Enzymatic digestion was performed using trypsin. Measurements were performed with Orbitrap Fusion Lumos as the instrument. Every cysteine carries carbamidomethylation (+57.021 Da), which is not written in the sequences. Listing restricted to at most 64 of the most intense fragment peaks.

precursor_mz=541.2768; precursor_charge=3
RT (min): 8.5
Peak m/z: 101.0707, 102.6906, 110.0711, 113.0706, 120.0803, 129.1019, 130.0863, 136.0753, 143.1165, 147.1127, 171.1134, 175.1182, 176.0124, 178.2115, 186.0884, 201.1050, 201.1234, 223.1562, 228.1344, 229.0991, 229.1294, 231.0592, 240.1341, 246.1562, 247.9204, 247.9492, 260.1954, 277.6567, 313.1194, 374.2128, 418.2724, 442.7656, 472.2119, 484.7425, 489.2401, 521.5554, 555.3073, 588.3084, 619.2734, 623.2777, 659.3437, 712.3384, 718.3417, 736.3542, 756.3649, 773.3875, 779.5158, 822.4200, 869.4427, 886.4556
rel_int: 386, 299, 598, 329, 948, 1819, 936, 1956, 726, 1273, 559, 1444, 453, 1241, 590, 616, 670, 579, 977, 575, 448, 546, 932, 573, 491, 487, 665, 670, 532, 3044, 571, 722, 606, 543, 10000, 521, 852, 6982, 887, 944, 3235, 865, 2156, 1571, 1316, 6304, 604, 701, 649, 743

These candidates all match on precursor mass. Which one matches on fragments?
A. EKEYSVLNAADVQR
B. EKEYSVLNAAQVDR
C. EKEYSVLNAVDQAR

Option C. Matched b and y ions per candidate: 5 for A, 5 for B and 8 for C.

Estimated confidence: 0.99
Fragment annotation: 489.24 -> y4; 588.31 -> y5; 773.39 -> y7; 659.34 -> y6; 374.21 -> y3; 718.34 -> b6-H2O; 136.08 -> imm(Y); 736.35 -> b6; 175.12 -> y1; 756.36 -> y7-NH3; 228.13 -> LN internal; 240.13 -> b2-H2O; 619.27 -> b5-H2O; 143.12 -> AV-CO internal; 869.44 -> y8-NH3; 472.21 -> y4-NH3; 186.09 -> NA internal; 246.16 -> y2; 171.11 -> AV internal; 229.13 -> y2-NH3; 101.07 -> imm(Q)